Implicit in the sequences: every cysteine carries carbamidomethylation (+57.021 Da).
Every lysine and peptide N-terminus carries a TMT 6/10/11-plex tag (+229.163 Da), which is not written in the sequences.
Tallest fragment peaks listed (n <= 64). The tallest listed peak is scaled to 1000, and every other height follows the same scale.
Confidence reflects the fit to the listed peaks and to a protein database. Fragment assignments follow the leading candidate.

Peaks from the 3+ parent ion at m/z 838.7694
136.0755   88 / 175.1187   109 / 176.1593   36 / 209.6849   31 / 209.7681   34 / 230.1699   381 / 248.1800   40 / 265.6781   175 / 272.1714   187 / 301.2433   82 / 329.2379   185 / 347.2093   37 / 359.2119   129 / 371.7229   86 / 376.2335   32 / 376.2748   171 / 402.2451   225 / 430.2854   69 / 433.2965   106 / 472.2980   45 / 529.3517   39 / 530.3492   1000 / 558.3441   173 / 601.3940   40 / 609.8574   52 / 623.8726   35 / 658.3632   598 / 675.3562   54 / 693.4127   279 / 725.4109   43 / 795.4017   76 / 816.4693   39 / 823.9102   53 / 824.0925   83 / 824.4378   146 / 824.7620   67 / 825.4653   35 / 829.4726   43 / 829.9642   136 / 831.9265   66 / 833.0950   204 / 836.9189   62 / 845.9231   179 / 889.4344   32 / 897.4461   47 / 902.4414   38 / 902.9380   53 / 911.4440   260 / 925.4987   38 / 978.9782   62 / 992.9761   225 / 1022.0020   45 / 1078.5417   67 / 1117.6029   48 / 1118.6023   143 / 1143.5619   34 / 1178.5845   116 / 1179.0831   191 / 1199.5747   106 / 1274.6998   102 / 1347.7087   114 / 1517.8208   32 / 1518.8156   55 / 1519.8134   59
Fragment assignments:
376.2748 y(1)+
433.2965 y(2)+
530.3492 y(3)+
265.6781 y(3)++
693.4127 y(4)+
347.2093 y(4)++
925.4987 y(6)+
1199.5747 y(8)+
1022.0020 y(16)++
1078.5417 y(17)++
359.2119 b(1)+
472.2980 b(2)+
371.7229 b(5)++
658.3632 b(10)++
795.4017 b(12)++
845.9231 b(13)++
911.4440 b(14)++
992.9761 b(15)++
725.4109 b(5)-NH3+
836.9189 b(13)-H2O++
902.4414 b(14)-H2O++
902.9380 b(14)-NH3++
833.0950 parent-NH3+++
136.0755 Imm-Y
230.1699 whole tag
Leading candidate: ELGGRPFLTDCNTMYPGK
Match probability: 0.99
PTMs: only the fixed ones
Formula: C105[13C]8H178N26[15N]2O32S2
Theoretical neutral mass: 2513.2812 Da
Precursor mass error: +2.0 ppm
Intensity explained: 59%
Protein match: 4Fe-4S ferredoxin (DQK91_18085, A0A6P1ZBW3)
Neutral mass: 2513.286 Da

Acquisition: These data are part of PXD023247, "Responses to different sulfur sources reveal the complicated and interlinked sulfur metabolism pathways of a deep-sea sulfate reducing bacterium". The analysed material came from Oceanidesulfovibrio marinus. Conditions of this sample: run type: fraction series; strain: CS1; material: cells. For digestion, trypsin was used. The spectra come from Q Exactive Plus, and fragmentation was by HCD.